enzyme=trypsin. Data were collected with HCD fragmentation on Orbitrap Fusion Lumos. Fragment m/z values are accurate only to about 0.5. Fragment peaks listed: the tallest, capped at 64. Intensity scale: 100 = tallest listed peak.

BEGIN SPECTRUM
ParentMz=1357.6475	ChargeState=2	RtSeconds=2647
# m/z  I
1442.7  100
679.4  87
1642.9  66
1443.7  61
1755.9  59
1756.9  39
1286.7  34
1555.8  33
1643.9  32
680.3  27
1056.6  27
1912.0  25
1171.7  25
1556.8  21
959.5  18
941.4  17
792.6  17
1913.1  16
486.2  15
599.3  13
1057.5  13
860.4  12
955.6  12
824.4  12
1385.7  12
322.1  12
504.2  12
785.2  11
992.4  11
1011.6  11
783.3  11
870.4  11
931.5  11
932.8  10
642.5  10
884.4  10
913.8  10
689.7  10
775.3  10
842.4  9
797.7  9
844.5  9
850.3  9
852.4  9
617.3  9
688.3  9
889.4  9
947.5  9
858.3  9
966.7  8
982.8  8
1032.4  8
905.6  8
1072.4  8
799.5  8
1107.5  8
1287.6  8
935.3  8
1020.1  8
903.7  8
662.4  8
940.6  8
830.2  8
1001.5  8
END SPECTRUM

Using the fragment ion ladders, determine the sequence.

With m/z 1357.6475 and charge 2+, the precursor has a neutral mass of 2713.280 Da.

Stepping through the y ions from the C-terminus, beginning from water plus a proton (19.018):
y2 322.1: +303.1 = tentatively F + R, or M(+15.99) + R, order unknown
y 679.4: +357.3 = a stretch that the mass alone does not identify
y 792.6: +113.2 = L/I
y 955.6: +163.0 = Y
y 1056.6: +101.0 = T
y 1171.7: +115.1 = D
y 1286.7: +115.0 = D
y 1385.7: +99.0 = V
y 1442.7: +57.0 = G
y 1555.8: +113.1 = L/I
y 1642.9: +87.1 = S
y 1755.9: +113.0 = L/I
y 1912.0: +156.1 = tentatively R, or G + V, order unknown
MH+ - last y ion: 802.3 = a stretch that the mass alone does not identify

The b-ion series, read from the N-terminus, with a start of 1.007 (one proton):
b 504.2: +503.2 = a stretch that the mass alone does not identify
b 617.3: +113.1 = L/I
b 688.3: +71.0 = A
b 860.4: +172.1 = tentatively A + T, or D + G, order unknown
b 959.5: +99.1 = V

b 688.3 plus y 1912.0 differs from the neutral mass plus two protons by 115.0 = D
b 860.4 plus y 1912.0 differs from the neutral mass plus two protons by 57.1 = G

Sequence with mass gaps: <gap 503.2>LADGVLSLGVDDTYL<gap 357.3><gap 303.1>. I and L are not distinguished.

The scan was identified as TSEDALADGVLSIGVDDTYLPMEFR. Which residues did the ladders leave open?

- TSEDA: calculated 503.186, observed 503.2
- PME: calculated 357.136, observed 357.3
- FR: calculated 303.170, observed 303.1
Its calculated mass is 2713.279 Da, and the precursor gives 2713.280.

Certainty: confident
Peaks accounted for:
322.1	y2
486.2	b5-18
504.2	b5
599.3	b6-18
617.3	b6
662.4	y5-17
679.4	y5
680.3	y5 iso1
688.3	b7
792.6	y6
842.4	b9-18
860.4	b9
931.5	a10
941.4	b10-18
947.5	y17-18^2+
955.6	y7
959.5	b10
1056.6	y8
1057.5	y8 iso1
1171.7	y9
1286.7	y10
1287.6	y10 iso1
1385.7	y11
1442.7	y12
1443.7	y12 iso1
1555.8	y13
1556.8	y13 iso1
1642.9	y14
1643.9	y14 iso1
1755.9	y15
1756.9	y15 iso1
1912.0	y17
1913.1	y17 iso1